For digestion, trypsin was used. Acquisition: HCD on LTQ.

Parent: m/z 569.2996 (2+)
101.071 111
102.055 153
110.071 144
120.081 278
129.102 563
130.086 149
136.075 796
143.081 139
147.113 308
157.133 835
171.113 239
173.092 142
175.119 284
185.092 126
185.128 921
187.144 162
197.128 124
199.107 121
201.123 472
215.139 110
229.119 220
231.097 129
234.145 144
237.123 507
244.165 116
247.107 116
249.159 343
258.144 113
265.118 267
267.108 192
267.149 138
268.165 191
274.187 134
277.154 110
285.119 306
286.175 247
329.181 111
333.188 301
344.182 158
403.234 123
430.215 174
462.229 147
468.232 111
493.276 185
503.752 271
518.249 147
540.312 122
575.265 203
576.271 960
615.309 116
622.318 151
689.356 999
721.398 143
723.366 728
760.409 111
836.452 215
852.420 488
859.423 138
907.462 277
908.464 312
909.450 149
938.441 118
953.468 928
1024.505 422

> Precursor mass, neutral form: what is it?
M = (m/z − 1.00728) × 2 = 1136.585 Da.

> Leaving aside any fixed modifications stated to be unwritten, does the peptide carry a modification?
None to report.

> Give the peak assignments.
102.055,immonium E
136.075,immonium Y
157.133,a2
173.092,int(AT)
175.119,y1
185.128,b2
237.123,int(TY-CO)
247.107,int(TY-H2O)
249.159,int(YL-CO)
265.118,int(TY)
268.165,b3-H2O
277.154,int(YL)
286.175,b3
333.188,y3
462.229,y4
468.232,y8-H2O++
503.752,y9-H2O++
576.271,y5
689.356,y6
852.420,y7
953.468,y8
1024.505,y9

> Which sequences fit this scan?
IATYLNEGTR (0.99)